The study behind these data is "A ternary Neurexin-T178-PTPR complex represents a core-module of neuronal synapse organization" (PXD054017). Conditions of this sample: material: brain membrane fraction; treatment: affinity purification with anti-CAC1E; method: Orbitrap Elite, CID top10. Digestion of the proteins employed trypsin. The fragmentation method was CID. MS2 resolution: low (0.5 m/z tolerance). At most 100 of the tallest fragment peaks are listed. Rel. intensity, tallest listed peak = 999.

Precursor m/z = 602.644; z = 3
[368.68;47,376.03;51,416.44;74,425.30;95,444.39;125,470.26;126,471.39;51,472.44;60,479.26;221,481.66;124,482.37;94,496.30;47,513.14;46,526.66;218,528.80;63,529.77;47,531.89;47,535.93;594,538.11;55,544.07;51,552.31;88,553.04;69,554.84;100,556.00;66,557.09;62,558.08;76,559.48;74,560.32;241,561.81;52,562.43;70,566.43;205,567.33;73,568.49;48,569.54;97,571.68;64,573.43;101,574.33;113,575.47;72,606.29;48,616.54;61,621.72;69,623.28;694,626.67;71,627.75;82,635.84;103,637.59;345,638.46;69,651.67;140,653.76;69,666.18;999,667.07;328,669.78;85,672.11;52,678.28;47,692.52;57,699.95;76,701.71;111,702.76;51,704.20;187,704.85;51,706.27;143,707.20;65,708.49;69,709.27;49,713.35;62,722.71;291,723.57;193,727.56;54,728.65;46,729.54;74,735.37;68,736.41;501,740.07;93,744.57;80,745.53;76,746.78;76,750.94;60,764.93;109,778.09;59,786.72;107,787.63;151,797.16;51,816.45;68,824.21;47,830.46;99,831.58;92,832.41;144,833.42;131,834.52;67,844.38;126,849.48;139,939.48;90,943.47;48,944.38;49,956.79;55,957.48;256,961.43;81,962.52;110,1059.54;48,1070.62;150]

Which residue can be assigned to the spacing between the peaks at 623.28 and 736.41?
The match is leucine or isoleucine (L/I): gap 113.13, residue mass 113.08.

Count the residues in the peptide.
Length: 15 residues.

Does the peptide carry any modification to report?
Yes, it bears carbamidomethylation on C12.

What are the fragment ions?
y_5 623.28, y_6 736.41, y_7 849.48, y_7(2+) 425.30, y_8 962.52, b_7 844.38, b_8 957.48, b_8(2+) 479.26, b_9 1070.62, b_9(2+) 535.93, b_11(2+) 635.84, y_7-17 832.41, b_8-18 939.48, b_8-18(2+) 470.26

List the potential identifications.
EHSIETFLILSC[Carbamidomethyl]TQK, 99%

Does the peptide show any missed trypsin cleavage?
No missed sites.

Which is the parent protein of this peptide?
Adenylate cyclase type 5 (Adcy5, P84309, Mus musculus), residues 635 to 649.

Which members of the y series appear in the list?
y5, y6, y7 and y8.

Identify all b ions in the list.
b7, b8, b9 and b11.